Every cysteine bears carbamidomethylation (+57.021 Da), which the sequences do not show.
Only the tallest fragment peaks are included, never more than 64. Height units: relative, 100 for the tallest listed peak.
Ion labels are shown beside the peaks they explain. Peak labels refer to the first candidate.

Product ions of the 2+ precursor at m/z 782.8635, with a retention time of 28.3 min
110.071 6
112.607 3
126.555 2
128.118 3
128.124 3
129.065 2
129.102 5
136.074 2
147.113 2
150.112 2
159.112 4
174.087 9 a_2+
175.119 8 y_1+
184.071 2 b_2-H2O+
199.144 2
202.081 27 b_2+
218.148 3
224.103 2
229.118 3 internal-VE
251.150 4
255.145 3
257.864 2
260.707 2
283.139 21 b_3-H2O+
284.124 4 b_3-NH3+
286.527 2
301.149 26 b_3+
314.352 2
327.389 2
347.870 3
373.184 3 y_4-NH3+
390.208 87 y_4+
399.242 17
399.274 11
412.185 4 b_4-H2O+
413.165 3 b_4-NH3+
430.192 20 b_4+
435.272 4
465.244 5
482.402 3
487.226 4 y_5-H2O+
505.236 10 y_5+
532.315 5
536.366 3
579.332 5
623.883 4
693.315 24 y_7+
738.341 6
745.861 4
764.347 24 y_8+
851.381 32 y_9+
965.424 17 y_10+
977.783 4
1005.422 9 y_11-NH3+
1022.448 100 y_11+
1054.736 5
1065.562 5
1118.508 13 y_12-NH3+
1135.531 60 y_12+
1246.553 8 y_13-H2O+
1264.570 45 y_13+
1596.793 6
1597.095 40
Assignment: NSVELGNSASTN[+0.9840]GGTR
Posterior probability: 99%
Modified residues: deamidation on N12
Chemical formula: C60H101N21O28
Calculated monoisotopic mass: 1563.7125 Da
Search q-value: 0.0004
Measured neutral mass: 1563.712 Da
Stretches of unproven order: N1-S2, S10-T11, G13-T15

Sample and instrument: Organism: Schistosoma mansoni. Experimental condition: material: esophageal fragment of adult worm; time: adult, 45 days after mouse infection. The digesting enzyme was trypsin. Tandem mass spectra were obtained on Q Exactive HF.